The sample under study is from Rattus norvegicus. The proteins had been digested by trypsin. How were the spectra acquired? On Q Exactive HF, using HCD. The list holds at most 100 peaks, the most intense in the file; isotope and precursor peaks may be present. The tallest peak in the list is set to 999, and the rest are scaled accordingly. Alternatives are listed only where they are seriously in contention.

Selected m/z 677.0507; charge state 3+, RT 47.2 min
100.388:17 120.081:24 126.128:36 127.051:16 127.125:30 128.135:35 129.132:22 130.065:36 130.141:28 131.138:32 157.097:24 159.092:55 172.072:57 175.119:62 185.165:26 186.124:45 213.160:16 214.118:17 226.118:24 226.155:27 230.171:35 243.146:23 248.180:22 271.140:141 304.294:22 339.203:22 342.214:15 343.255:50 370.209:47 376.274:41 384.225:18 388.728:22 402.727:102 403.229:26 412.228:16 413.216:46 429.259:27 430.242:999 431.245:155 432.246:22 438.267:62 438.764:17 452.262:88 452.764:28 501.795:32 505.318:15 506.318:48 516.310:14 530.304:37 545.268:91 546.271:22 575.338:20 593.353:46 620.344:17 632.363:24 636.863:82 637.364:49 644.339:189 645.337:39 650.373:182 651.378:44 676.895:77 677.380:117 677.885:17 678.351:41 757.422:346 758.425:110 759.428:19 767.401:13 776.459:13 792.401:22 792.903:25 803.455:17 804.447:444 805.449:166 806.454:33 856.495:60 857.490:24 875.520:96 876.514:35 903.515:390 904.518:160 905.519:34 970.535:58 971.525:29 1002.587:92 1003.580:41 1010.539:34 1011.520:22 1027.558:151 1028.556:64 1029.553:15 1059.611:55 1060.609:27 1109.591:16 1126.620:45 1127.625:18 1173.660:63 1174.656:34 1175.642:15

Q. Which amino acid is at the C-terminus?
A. R, arginine.

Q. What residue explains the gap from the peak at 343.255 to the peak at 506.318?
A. Between the peaks lies a gap of 163.063, matching tyrosine (Y), for which the residue mass is 163.063.

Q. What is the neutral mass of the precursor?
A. 2028.130 Da, from (m/z − 1.00728) × 3.

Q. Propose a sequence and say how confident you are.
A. (tmt)-LYSGPGVVGNVLVDPSAR [very high, 99%]

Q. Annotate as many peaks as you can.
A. y1 (175.119) | y4 (430.242) | y5 (545.268) | y6 (644.339) | y7 (757.422) | y8 (856.495) | y9 (970.535) | y10 (1027.558) | y11 (1126.620) | b1 (343.255) | b2 (506.318) | b3 (593.353) | b4 (650.373) | b6 (804.447) | b7 (903.515) | b8 (1002.587) | b9 (1059.611) | b10 (1173.660) | y4-H2O (412.228) | y4-NH3 (413.216) | y7-H2O++ (370.209) | y10-NH3 (1010.539) | y11-NH3 (1109.591) | b3-H2O (575.338) | b4-H2O (632.363) | a7 (875.520) | int GV (157.097) | int GN (172.072) | int VL-CO (185.165) | int NV-CO (186.124) | int VL (213.160) | int NV (214.118) | int VGN (271.140) | int GNVL (384.225) | whole tag (230.171) | reporter ion (126.128) | reporter ion (127.125) | reporter ion (128.135) | reporter ion (129.132) | reporter ion (130.141) | reporter ion (131.138) | y4 isotope (431.245) | y4 2nd isotope (432.246) | y5 isotope (546.271) | y6 isotope (645.337) | b4 isotope (651.378) | y7 isotope (758.425) | y7 2nd isotope (759.428) | b6 isotope (805.449) | b6 2nd isotope (806.454) | b7 isotope (904.518) | b7 2nd isotope (905.519) | y10 isotope (1028.556) | y10 2nd isotope (1029.553) | b9 isotope (1060.609) | y11 isotope (1127.625) | b10 isotope (1174.656)

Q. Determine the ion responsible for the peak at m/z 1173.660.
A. The annotation at m/z 1173.660 is b10, which stands for the first 10 residues (LYSGPGVVGN), charge 1+.

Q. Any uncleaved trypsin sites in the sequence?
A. No.

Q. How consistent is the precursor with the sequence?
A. m/z calculated: 677.0475. Resulting error: +4.7 ppm.